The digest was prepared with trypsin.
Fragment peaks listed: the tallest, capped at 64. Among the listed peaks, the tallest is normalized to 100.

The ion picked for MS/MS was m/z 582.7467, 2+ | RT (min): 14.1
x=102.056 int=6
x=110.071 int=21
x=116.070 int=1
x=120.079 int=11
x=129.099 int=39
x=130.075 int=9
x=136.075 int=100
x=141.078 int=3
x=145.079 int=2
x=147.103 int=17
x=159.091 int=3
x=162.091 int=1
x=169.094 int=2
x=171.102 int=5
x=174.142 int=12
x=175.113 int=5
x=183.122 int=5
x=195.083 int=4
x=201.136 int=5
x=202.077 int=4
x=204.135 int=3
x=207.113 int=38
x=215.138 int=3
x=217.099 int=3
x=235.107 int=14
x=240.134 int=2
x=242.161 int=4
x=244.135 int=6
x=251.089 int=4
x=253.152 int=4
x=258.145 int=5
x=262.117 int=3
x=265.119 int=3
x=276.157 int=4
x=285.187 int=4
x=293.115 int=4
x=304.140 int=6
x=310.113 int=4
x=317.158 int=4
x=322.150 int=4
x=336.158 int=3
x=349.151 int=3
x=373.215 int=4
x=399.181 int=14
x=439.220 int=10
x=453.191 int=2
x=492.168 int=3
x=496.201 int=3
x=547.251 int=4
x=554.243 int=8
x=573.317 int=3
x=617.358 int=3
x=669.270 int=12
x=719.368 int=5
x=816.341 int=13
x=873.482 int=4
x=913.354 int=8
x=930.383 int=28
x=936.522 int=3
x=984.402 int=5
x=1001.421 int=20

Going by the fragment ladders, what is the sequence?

With a charge of 2+, the precursor at m/z 582.7467 amounts to 1163.479 Da as a neutral molecule.

y series, C-terminal end first, starting from the mass of water plus a proton (19.018):
y2 276.157: +257.139 = a gap, perhaps E + K, or R + T
y3 439.220: +163.063 = Y
y4 554.243: +115.023 = D
y5 669.270: +115.027 = D
y6 816.341: +147.071 = F
y7 930.383: +114.042 = N
y8 1001.421: +71.038 = A
What remains between the final y ion and the whole peptide (MH+)? 163.07 = Y

b ions, from the N-terminus, starting at a proton (1.007):
b2 235.107: +234.100 = a gap, perhaps A + Y, or F + S, or H + P
b3 349.151: +114.044 = N

From these steps alone: YANFDDY(257.139 Da).

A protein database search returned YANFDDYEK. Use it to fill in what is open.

- EK: calculated 257.138, observed 257.139
Calculated mass 1163.477 Da; observed 1163.479 Da.

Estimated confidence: secure
Fragment ions: imm(E) 102.056, imm(F) 120.079, imm(Y) 136.075, a2 207.113, b2-H2O 217.099, b2 235.107, y2-H2O 258.145, internal NF 262.117, internal YE-CO 265.119, y2 276.157, internal YE 293.115, b3 349.151, y3 439.220, internal NFDD 492.168, y4 554.243, y5 669.270, y6 816.341, y7-NH3 913.354, y7 930.383, y8-NH3 984.402, y8 1001.421